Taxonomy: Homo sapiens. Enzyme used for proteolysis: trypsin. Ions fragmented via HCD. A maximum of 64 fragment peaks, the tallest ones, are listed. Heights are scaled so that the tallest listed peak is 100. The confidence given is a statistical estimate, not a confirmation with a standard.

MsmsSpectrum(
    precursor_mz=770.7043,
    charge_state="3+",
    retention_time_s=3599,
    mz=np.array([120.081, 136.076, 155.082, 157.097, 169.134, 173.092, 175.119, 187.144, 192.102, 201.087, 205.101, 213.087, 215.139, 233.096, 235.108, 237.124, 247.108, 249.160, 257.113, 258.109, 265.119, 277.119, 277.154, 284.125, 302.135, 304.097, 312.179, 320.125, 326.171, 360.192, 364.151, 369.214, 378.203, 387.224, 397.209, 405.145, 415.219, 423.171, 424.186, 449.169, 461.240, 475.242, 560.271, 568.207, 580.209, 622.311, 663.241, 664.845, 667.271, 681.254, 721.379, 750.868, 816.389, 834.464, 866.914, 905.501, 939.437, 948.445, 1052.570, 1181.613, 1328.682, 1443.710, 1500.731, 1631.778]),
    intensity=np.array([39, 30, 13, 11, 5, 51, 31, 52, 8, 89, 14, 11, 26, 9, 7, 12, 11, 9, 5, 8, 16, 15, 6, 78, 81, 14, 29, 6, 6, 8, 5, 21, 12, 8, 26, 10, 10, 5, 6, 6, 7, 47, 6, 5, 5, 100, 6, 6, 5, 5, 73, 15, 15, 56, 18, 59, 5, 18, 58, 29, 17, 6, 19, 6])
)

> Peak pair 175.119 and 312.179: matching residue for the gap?
gap=137.060; residue=histidine (H); residue mass=137.059

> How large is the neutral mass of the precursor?
The calculation (m/z − 1.00728) × 3 returns 2309.091 Da.

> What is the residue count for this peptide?
Residue count: 19.

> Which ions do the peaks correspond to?
622.311 -> y4, 201.087 -> b2, 302.135 -> b3, 284.125 -> b3-H2O, 721.379 -> y5, 905.501 -> y7, 1052.570 -> y8, 834.464 -> y6, 187.144 -> int TL-CO, 173.092 -> a2, 475.242 -> y3, 120.081 -> immonium F, 175.119 -> y1, 136.076 -> immonium Y, 1181.613 -> y9, 312.179 -> y2, 397.209 -> b4-H2O, 215.139 -> int TL, 1500.731 -> y12, 866.914 -> y14^2, 948.445 -> y15^2, 1328.682 -> y10, 265.119 -> int YT, 816.389 -> y13^2, 277.119 -> int FE, 750.868 -> y12^2, 304.097 -> int MGD, 205.101 -> int TM-CO, 237.124 -> int YT-CO, 378.203 -> int TLY, 247.108 -> int YT-H2O, 405.145 -> int TMGD, 415.219 -> b4, 233.096 -> int TM, 249.160 -> int LY-CO, 387.224 -> a4, 360.192 -> int TLY-H2O, 461.240 -> int EFAL, 320.125 -> int GDF, 1443.710 -> y11, 664.845 -> y10^2, 449.169 -> int GDFE, 1631.778 -> y13, 277.154 -> int LY, 424.186 -> int FEF, 560.271 -> b5-H2O, 939.437 -> y15-H2O^2

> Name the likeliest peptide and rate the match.
AETLYTMGDFEFALVFYHR
Conf.: almost certain, 99%